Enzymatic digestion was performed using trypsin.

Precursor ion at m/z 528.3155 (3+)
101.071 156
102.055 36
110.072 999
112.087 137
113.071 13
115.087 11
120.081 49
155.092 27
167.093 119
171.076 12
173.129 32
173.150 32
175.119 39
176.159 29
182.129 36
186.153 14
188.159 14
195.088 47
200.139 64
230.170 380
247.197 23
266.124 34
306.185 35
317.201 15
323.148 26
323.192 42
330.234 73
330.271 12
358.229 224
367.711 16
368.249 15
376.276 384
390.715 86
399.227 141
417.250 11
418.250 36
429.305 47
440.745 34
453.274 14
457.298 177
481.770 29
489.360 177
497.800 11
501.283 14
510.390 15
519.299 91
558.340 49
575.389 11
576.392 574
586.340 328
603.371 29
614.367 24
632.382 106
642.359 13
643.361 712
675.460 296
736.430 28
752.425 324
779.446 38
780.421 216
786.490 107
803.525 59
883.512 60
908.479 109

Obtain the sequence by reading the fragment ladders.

The precursor's neutral mass is 1581.925 Da, given m/z 528.3155 and charge 3+.

Starting from water plus a proton (19.018), the y series reads from the C-terminus:
y1 376.276: +357.258 = K(+229.16)
y2 489.360: +113.084 = L/I
y3 576.392: +87.032 = S
y4 675.460: +99.068 = V
y5 803.525: +128.065 = Q
How far from the last y ion to MH+? 779.41 = residues left unassigned

For the b series, read from the N-terminus and start from a proton (1.007):
b1 358.229: +357.222 = Q with the terminal +229.16
b2 457.298: +99.069 = V
b3 586.340: +129.042 = E
b4 643.361: +57.021 = G
b5 780.421: +137.060 = H
b6 908.479: +128.058 = Q

Matched peptide: (+229.16)-QVEGHQVSLK(+229.16). Calculated mass: 1581.924 Da. The steps do not tell L from I, so the letters chosen there are not shown by the ladders.

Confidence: confident, 99%
Fragment assignments: 101.071: immonium Q | 102.055: immonium E | 110.072: immonium H | 167.093: int. GH-CO | 195.088: int. GH | 230.170: cleaved tag | 266.124: int. HQ | 323.148: int. GHQ | 330.234: a1 | 358.229: b1 | 376.276: y1 | 390.715: b5^2+ | 429.305: a2 | 457.298: b2 | 489.360: y2 | 558.340: a3 | 576.392: y3 | 586.340: b3 | 643.361: b4 | 675.460: y4 | 752.425: a5 | 780.421: b5 | 786.490: y5-NH3 | 803.525: y5 | 908.479: b6